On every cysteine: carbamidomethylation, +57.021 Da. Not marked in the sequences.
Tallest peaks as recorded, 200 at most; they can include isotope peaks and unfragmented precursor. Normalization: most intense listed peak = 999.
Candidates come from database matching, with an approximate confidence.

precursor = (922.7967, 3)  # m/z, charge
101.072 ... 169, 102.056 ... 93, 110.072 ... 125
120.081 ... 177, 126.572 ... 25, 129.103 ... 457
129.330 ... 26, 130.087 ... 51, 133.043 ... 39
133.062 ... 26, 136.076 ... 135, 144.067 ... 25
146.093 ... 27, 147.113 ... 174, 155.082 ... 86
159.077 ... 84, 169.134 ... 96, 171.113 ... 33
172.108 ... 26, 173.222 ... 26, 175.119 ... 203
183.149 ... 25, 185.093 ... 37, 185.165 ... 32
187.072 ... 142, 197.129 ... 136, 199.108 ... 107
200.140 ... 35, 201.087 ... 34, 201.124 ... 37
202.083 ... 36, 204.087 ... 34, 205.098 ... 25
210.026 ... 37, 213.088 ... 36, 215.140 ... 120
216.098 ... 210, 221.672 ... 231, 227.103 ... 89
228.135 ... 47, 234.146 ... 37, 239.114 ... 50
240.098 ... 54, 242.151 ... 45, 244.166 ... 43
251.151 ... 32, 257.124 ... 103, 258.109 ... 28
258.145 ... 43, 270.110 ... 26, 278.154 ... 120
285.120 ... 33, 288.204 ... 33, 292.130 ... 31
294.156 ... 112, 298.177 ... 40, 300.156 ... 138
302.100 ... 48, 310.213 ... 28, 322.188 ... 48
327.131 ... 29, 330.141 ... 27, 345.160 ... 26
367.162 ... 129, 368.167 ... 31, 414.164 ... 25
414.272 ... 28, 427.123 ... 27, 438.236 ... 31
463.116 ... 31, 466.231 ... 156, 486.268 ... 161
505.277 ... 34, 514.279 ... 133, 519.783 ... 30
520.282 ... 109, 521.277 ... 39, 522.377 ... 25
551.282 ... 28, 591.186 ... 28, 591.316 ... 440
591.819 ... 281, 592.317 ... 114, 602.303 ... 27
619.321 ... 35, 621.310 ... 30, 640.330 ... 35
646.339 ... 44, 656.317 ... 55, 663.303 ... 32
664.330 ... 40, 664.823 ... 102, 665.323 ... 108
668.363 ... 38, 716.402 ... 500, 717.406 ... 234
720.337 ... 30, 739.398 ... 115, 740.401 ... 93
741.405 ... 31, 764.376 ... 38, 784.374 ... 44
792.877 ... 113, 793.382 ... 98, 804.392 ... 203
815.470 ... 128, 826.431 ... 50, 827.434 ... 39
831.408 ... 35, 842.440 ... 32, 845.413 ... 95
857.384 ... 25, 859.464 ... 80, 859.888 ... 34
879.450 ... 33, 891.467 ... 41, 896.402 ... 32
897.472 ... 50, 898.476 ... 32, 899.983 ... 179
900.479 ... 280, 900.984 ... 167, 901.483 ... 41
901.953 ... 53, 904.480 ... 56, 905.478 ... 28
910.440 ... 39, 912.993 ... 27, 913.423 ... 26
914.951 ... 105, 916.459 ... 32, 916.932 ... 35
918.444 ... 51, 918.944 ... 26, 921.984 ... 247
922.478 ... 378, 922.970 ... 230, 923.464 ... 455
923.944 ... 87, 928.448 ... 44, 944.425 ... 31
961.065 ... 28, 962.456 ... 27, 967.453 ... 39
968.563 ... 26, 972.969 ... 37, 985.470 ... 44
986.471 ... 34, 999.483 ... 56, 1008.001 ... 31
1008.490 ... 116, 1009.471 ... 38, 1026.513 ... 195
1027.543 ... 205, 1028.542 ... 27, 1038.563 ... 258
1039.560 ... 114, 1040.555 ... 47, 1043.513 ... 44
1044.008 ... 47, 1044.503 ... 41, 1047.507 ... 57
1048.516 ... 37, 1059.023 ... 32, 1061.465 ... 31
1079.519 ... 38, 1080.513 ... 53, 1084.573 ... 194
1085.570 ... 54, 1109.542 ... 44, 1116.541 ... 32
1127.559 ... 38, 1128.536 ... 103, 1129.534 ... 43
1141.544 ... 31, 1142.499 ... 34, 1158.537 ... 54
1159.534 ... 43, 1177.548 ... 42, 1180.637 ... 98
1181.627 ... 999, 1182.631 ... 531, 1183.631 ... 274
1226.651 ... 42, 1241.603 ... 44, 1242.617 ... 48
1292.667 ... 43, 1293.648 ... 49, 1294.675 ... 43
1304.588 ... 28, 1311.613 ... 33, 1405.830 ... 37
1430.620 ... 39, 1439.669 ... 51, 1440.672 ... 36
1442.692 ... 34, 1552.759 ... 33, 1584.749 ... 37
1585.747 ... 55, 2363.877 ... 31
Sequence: VPTPSSVASAETNSQQPGPDVPVLEMK isolated at M+1 (90%)
Modified residues: none | Monoisotopic mass: 2764.3589 Da | Explained intensity: 43% | Observed mass: 2765.368 Da (M+1 peak)
Matched peaks: 147.113 y1, 278.154 y2, 520.282 y4, 716.402 y6, 815.470 y7, 1027.543 y9, 514.279 y9++, 1084.573 y10, 1181.627 y11, 591.316 y11++, 197.129 b2, 298.177 b3, 668.363 b7, 739.398 b8, 826.431 b9, 897.472 b10, 1026.513 b11, 1127.559 b12, 1241.603 b13, 1584.749 b16, 129.103 y1-H2O, 130.087 y1-NH3, 505.277 y9-H2O++, 1292.667 y12-NH3, 646.339 y12-H2O++, 551.282 b6-H2O, 879.450 b10-H2O, 1109.542 b12-H2O, 1311.613 b14-NH3, 1439.669 b15-NH3, 169.134 a2, 916.459 p-H2O+++, 258.145 internal SVA, 270.110 internal GPD, 310.213 internal PVL, 330.141 internal NSQ, 367.162 internal PGPD, 466.231 internal PGPDV, 101.072 Q immonium, 102.056 E immonium, 368.167 internal PGPD isotope, 591.819 y11++ isotope, 592.317 y11++ 2nd isotope, 717.406 y6 isotope, 740.401 b8 isotope, 741.405 b8 2nd isotope, 827.434 b9 isotope, 898.476 b10 isotope, 1028.542 y9 isotope, 1085.570 y10 isotope, 1182.631 y11 isotope, 1183.631 y11 2nd isotope, 1242.617 b13 isotope, 1440.672 b15-NH3 isotope, 1585.747 b16 isotope

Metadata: Source organism: Homo sapiens. Sample details: material: bladder tissue; method: LC-MS/MS, Q Exactive HF. The digesting enzyme was trypsin. For these spectra the fragmentation method was HCD.